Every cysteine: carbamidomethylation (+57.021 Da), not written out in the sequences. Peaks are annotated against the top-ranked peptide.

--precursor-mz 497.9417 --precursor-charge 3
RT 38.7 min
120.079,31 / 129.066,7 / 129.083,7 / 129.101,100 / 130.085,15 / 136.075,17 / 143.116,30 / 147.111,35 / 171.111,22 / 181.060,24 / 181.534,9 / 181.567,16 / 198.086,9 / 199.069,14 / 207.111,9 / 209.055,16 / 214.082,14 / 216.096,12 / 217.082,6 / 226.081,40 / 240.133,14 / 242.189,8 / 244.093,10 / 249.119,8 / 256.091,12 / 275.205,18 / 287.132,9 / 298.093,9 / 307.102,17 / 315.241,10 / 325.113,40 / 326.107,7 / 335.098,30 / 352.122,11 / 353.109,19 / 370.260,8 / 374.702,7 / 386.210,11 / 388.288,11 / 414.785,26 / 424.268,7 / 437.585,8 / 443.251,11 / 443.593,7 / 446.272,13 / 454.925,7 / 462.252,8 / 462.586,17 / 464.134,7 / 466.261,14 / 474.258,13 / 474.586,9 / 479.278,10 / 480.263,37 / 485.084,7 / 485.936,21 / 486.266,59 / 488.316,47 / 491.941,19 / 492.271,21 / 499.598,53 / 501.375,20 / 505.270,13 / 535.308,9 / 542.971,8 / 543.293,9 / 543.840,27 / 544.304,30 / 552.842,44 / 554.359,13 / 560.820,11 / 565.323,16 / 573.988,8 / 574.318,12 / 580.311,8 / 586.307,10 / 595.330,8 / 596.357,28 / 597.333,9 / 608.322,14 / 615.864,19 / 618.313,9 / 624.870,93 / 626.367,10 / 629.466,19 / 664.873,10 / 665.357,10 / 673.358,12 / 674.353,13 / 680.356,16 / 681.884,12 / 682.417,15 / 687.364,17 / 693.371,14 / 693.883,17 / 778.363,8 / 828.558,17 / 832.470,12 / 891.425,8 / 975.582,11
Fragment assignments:
mz,ion
120.079,F immonium
129.101,y1-H2O
130.085,y1-NH3
147.111,y1
216.096,a2
226.081,b2-H2O
244.093,b2
275.205,y2
315.241,y5++
388.288,y3
414.785,y7++
454.925,y12+++
488.316,y8++
491.941,p-H2O+++
492.271,p-NH3+++
501.375,y4
543.840,y9-H2O++
552.842,y9++
596.357,y10++
615.864,y11-H2O++
624.870,y11++
629.466,y5
673.358,b12++
681.884,y12++
828.558,y7
Likeliest peptide: ENGSEFAQKLLKK
Assignment confidence: 99%
Mods: none
Calculated mass: 1490.8093 Da
Share of listed intensity explained: 40%
Bonds covered: 11 of 12
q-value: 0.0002
From protein: Extracellular glycoprotein lacritin (LACRT, Q9GZZ8)
Protein positions: 118-130
Order taken from the database: A7-Q8

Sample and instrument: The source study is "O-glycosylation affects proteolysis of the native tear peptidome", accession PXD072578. The specimen is from Homo sapiens. There was no protease digestion in this experiment. Spectra were recorded on Orbitrap Eclipse using HCD fragmentation.